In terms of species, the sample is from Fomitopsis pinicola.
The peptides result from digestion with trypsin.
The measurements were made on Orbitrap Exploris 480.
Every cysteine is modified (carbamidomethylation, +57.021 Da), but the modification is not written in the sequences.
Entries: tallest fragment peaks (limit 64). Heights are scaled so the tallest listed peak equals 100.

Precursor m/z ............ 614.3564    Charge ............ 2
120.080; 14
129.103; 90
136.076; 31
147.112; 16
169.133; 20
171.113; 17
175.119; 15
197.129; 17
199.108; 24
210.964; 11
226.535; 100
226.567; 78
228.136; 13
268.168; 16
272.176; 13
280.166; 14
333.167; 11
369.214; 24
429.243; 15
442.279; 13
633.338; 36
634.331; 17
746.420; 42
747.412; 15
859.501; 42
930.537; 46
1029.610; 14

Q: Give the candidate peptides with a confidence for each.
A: TPVALLSAAASAR
Posterior probability: 0.99
Other possibilities: none close

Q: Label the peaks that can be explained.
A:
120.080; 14 ?
129.103; 90 ?
136.076; 31 ?
147.112; 16 ?
169.133; 20 ?
171.113; 17 a2
175.119; 15 y1
197.129; 17 ?
199.108; 24 b2
210.964; 11 ?
226.535; 100 ?
226.567; 78 ?
228.136; 13 ?
268.168; 16 internal PVA
272.176; 13 ?
280.166; 14 b3-H2O
333.167; 11 ?
369.214; 24 b4
429.243; 15 ?
442.279; 13 ?
633.338; 36 y7
634.331; 17 ?
746.420; 42 y8
747.412; 15 ?
859.501; 42 y9
930.537; 46 y10
1029.610; 14 y11

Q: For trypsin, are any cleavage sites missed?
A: Count: 0.

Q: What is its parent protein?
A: Phosphoribosylformylglycinamidine synthase (FOMPIDRAFT_95373, S8FFM9, Fomitopsis schrenkii), residues 785 to 797.

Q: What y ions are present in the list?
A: y1, y7, y8, y9, y10 and y11.

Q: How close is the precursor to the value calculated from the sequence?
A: The m/z should be 614.3564 in theory, so the error is 0.0 ppm.